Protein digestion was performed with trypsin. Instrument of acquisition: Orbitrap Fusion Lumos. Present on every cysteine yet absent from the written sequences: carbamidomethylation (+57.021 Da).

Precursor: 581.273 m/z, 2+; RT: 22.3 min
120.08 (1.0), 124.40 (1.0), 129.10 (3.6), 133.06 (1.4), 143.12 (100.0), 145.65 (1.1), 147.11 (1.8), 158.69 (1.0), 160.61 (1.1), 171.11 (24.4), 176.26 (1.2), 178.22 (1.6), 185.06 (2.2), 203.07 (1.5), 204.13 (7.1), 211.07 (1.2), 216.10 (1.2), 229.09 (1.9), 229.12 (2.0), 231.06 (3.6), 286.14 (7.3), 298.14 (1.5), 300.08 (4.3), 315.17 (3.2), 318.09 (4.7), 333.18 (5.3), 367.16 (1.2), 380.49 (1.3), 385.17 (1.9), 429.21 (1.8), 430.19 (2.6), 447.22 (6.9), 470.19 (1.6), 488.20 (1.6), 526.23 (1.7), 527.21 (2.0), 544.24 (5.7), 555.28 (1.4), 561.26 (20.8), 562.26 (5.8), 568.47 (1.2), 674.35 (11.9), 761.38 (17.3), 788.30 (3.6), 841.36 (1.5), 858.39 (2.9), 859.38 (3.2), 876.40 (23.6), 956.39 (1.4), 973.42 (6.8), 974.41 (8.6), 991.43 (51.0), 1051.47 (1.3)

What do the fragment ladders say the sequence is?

For the precursor at m/z 581.273 in charge state 2+, the neutral mass is 1160.531 Da.

y ions in order from the C-terminus, measured from water plus a proton (19.018):
y1 147.11: +128.09 = K
y2 204.13: +57.02 = G
y3 333.18: +129.05 = E
y4 447.22: +114.04 = N
y5 561.26: +114.04 = N
y6 674.35: +113.09 = L/I
y7 761.38: +87.03 = S
y8 876.40: +115.02 = tentatively D
y9 991.43: +115.03 = D
Mass difference, last y ion to MH+: 170.11 = a mass that would fit A + V, or G + L/I

The b series is read from the N-terminus and starts from a proton (1.007):
b2 171.11: +170.10 = a mass that would fit A + V, or G + L/I
b3 286.14: +115.03 = D
b5 488.20: +202.06 = a mass that would fit A + M, or D + S

Putting the steps together: {170.10}D{115.02}SLNNEGK. This is not a full sequence. Any L could be I.

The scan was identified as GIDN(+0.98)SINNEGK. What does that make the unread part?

The gap of 170.10 is GI, calculated 170.106.
The gap of 115.02 is N(+0.98), calculated 115.027.
The peptide's calculated mass is 1160.531 Da.

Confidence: near certain
Matched peaks:
m/z 129.10: y1-H2O
m/z 143.12: a2
m/z 147.11: y1
m/z 171.11: b2
m/z 185.06: internal N(+0.98)S-H2O
m/z 203.07: internal N(+0.98)S
m/z 204.13: y2
m/z 229.09: internal NN
m/z 229.12: internal ID
m/z 231.06: internal DN(+0.98)
m/z 286.14: b3
m/z 300.08: internal DN(+0.98)S-H2O
m/z 315.17: y3-H2O
m/z 318.09: internal DN(+0.98)S
m/z 333.18: y3
m/z 429.21: y4-H2O
m/z 430.19: y4-NH3
m/z 447.22: y4
m/z 470.19: b5-H2O
m/z 488.20: b5
m/z 544.24: y5-NH3
m/z 561.26: y5
m/z 674.35: y6
m/z 761.38: y7
m/z 858.39: y8-H2O
m/z 859.38: y8-NH3
m/z 876.40: y8
m/z 973.42: y9-H2O
m/z 974.41: y9-NH3
m/z 991.43: y9